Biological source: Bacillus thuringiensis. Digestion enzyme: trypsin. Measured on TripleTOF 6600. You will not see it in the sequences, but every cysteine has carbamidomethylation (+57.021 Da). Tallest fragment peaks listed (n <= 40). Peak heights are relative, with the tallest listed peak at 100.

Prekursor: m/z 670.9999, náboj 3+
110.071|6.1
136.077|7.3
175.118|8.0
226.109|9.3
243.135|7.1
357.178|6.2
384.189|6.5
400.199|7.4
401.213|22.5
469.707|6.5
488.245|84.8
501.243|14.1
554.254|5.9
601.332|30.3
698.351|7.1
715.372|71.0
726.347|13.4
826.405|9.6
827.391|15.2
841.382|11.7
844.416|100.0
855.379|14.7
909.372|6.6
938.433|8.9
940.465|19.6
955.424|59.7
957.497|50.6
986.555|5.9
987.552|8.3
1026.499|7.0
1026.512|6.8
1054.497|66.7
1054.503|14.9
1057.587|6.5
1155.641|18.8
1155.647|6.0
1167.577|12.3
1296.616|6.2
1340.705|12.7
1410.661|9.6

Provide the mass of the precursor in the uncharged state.
In daltons, 2009.978, from (m/z − 1.00728) × 3.

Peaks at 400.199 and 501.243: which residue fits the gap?
The gap comes to 101.044. The residue that fits is threonine (T), residue mass 101.048.

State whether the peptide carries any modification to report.
No, there is none to report.

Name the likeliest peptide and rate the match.
  VYHTPQDNVLENISPER - confident

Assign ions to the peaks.
y7 844.416
y4 488.245
y6 715.372
b9 1054.497
b8 955.424
y8 957.497
y5 601.332
y3 401.213
y8-NH3 940.465
y7-NH3 827.391
b4 501.243
b10 1167.577
b7 841.382
b12 1410.661
y7-H2O 826.405
y1 175.118
b3 400.199
Imm-Y 136.077
y6-NH3 698.351
LE internal 243.135
a9 1026.499
b8-NH3 2+ 469.707
y3-NH3 384.189
b11 1296.616
LEN internal 357.178
Imm-H 110.071
PQDNV internal 554.254

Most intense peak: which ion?
mz=844.416; ion=y7; description=the last 7 residues (ENISPER), charge 1+

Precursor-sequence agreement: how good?
The theoretical value, m/z 671.0008, yields a relative error of -1.4 ppm.

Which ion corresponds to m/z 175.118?
m/z 175.118 = y1; the last residue (R), charge 1+.

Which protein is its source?
Aminopeptidase (ywaD, A0A9W3SIF9), residues 422 to 438 (not unique: other genes encoding it, 17).